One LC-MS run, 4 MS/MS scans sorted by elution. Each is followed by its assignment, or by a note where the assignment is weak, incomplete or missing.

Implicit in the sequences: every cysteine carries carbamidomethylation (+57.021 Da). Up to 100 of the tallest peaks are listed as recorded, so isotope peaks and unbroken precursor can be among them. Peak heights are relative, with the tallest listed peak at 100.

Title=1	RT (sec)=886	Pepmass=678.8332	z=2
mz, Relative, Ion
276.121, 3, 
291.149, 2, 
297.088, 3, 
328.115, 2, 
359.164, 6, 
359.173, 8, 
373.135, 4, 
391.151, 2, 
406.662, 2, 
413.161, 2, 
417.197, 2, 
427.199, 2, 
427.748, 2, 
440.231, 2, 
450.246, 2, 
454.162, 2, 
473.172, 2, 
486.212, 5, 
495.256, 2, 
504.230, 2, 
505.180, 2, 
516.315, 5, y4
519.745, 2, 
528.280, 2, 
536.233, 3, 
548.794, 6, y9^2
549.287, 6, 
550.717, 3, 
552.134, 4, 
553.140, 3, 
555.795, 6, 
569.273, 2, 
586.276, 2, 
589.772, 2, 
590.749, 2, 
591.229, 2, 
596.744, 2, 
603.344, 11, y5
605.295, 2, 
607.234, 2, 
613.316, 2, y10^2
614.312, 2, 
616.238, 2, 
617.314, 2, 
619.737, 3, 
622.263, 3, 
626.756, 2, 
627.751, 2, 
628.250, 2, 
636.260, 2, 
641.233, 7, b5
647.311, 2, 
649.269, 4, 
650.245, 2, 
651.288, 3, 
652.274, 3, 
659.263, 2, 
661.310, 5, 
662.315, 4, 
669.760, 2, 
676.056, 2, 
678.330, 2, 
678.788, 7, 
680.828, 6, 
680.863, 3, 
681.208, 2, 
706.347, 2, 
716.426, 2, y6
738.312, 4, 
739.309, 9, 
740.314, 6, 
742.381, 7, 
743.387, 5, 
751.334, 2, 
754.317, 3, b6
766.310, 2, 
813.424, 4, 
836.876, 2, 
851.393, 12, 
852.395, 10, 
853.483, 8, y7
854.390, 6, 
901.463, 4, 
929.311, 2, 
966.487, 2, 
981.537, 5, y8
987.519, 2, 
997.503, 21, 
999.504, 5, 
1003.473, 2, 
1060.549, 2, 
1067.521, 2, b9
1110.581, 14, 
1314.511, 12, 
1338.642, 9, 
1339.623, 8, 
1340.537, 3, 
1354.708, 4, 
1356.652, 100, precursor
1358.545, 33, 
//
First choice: MEN[Deamidated]QHLSLLDR - 90%
Theoretical neutral mass: 1355.6503 Da
From protein: YbjN domain-containing protein (Amuc_1940, B2UNN7)
Taxon: Akkermansia muciniphila

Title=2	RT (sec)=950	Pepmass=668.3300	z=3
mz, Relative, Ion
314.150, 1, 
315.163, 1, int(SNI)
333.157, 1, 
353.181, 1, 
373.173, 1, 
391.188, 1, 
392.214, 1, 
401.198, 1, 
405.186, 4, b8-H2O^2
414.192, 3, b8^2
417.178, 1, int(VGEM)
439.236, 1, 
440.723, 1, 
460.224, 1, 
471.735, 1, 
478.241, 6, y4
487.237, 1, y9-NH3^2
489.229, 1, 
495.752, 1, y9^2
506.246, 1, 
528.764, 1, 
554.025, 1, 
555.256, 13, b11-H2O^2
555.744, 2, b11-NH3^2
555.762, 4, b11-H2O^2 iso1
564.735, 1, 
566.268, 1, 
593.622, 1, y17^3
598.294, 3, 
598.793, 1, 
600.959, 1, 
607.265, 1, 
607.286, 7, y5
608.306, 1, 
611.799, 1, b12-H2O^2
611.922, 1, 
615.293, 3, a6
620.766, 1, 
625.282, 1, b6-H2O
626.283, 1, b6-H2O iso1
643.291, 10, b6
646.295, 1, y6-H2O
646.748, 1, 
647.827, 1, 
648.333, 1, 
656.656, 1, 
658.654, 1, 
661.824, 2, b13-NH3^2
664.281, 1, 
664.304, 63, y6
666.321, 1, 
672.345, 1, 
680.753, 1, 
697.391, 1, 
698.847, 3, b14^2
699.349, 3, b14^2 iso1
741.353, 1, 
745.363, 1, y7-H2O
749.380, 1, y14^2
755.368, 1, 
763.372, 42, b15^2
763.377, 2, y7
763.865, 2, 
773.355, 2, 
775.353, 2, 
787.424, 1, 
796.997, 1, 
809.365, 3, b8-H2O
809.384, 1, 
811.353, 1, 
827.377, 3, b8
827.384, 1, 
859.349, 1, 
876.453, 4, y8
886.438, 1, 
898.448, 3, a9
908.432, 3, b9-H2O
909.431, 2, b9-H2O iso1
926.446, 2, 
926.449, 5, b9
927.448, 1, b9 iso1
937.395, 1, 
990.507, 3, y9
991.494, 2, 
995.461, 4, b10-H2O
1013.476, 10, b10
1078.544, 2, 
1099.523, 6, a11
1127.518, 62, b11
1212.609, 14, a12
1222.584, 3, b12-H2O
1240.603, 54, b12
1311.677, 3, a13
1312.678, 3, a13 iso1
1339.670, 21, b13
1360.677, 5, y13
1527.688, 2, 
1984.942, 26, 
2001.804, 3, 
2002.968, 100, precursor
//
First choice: [Glu->pyro-Glu]-EIGHSHPSVSNIVGEMTAR - 75%

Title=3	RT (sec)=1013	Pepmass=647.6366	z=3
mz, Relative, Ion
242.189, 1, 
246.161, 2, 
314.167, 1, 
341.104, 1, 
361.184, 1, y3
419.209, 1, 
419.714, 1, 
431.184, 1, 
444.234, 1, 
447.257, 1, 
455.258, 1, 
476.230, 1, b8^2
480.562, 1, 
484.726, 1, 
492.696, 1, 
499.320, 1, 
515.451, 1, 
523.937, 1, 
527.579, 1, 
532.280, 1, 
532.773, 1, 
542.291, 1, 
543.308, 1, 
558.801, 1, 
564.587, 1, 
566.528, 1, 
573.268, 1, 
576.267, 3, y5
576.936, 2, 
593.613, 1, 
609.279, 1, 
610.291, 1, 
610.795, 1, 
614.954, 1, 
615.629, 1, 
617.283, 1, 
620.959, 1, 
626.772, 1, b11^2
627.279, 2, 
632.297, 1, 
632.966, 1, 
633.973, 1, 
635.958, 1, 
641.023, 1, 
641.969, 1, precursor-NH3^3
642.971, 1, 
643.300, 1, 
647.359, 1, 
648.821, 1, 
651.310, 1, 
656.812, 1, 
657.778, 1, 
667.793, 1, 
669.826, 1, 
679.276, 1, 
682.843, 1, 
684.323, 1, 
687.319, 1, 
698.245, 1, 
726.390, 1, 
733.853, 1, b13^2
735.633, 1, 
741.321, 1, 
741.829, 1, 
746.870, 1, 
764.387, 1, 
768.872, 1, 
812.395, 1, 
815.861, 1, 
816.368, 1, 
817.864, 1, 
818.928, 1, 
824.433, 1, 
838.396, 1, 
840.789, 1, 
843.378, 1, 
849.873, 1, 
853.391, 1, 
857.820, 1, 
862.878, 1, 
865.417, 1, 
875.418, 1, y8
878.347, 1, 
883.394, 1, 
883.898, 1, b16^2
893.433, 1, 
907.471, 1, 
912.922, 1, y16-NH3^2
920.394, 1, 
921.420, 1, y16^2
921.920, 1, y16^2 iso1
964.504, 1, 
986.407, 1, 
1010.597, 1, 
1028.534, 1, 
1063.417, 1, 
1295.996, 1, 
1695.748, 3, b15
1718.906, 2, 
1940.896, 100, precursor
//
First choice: VDFNVPLKDGEITNDAR, carrying a calcium ion in place of two protons (+37.947 Da) at an undetermined site - 40%

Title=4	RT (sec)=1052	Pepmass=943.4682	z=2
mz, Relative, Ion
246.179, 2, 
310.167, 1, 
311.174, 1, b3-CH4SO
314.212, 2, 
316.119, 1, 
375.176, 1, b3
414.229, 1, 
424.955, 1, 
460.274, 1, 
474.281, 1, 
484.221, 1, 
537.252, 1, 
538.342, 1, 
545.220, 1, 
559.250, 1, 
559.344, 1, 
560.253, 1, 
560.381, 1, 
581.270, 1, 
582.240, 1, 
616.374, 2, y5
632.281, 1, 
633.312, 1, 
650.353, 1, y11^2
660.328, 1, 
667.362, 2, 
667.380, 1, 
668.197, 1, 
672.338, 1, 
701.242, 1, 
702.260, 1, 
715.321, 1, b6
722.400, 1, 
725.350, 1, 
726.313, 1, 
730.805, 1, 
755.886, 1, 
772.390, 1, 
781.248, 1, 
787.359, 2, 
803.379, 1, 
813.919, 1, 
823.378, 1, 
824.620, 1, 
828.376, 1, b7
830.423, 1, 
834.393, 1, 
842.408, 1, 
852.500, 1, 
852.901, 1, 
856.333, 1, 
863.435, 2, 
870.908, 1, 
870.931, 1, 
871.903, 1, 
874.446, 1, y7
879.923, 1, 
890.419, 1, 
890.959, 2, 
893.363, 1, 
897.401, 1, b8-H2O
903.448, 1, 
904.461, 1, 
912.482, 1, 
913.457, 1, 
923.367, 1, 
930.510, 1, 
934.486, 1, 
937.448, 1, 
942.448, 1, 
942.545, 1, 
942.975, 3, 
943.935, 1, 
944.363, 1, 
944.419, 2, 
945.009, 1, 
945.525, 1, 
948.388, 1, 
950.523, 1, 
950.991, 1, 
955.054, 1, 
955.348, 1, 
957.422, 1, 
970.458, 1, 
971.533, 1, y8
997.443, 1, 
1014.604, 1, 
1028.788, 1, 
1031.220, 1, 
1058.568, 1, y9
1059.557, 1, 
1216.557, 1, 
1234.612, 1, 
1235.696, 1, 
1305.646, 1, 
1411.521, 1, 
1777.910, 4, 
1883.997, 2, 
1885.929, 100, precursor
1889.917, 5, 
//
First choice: M[Oxidation]INPDQLSPEQ[Deamidated]IQSIR - 25%; alternatively M[Oxidation]IN[Deamidated]PDQLSPEQIQSIR - 10%
The peaks do not settle the modification site.

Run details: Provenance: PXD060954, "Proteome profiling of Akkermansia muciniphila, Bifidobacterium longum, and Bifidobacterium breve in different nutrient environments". Source organism: Akkermansia muciniphila ATCC BAA-835. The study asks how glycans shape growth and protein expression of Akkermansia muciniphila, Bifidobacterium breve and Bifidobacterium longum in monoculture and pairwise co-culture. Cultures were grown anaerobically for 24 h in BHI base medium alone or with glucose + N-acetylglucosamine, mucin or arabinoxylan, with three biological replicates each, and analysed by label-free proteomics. Conditions of this sample: strain: ATCC BAA-835; treatment: monoculture; medium: BHI base medium; material: cell pellet; time: 24 h. Proteins were subjected to digestion with trypsin. Note that the instrument was timsTOF Pro.